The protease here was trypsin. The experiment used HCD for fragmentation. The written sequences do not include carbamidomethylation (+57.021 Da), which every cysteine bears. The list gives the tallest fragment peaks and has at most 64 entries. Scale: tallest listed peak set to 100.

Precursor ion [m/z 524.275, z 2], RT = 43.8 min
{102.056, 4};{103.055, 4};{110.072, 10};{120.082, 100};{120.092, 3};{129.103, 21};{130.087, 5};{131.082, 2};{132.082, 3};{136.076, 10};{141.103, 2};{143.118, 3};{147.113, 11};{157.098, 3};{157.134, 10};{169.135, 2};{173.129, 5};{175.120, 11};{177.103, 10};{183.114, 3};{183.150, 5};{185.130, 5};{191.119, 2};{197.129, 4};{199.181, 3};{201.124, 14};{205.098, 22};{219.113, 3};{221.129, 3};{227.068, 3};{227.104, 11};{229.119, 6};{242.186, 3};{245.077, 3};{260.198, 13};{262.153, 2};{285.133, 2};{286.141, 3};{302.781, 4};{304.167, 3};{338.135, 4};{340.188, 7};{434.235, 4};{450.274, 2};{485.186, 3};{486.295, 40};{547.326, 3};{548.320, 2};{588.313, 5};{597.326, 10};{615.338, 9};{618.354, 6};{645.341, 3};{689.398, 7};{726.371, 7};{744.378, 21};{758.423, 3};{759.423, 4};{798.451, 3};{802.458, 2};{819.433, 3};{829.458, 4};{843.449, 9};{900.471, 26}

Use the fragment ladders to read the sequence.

For the precursor at m/z 524.275 in charge state 2+, the neutral mass is 1046.535 Da.

Starting from water plus a proton (19.018), the y series reads from the C-terminus:
y1 147.113: +128.095 = K
y2 260.198: +113.085 = L/I
y4 486.295: +226.097 = a gap that could be E + P
y5 615.338: +129.043 = E
y6 744.378: +129.040 = E
y7 843.449: +99.071 = V
y8 900.471: +57.022 = G
Beyond the last y ion, up to the whole peptide (MH+): 147.07 = F

b ions: N-terminus first, starting mass one proton (1.007):
b2 205.098: +204.091 = a gap that could be F + G
b3 304.167: +99.069 = V

Combined: FGVEE[226.097 Da]LK. These steps give only the mass of each gap. Leu and Ile weigh the same, so both are written L.

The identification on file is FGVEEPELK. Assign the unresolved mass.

226.097 Da is PE, whose residues add up to 226.095.
Calculated mass 1046.528 Da; observed 1046.535 Da.

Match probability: 99%
Fragment assignments: 147.113 y1, 260.198 y2, 486.295 y4, 615.338 y5, 744.378 y6, 843.449 y7, 900.471 y8, 205.098 b2, 304.167 b3, 129.103 y1-H2O, 130.087 y1-NH3, 242.186 y2-H2O, 597.326 y5-H2O, 726.371 y6-H2O, 177.103 a2, 157.098 internal GV, 201.124 internal VE-CO, 227.104 internal EP, 229.119 internal VE, 286.141 internal GVE, 340.188 internal PEL, 485.186 internal EEPE, 102.056 E immonium, 120.082 F immonium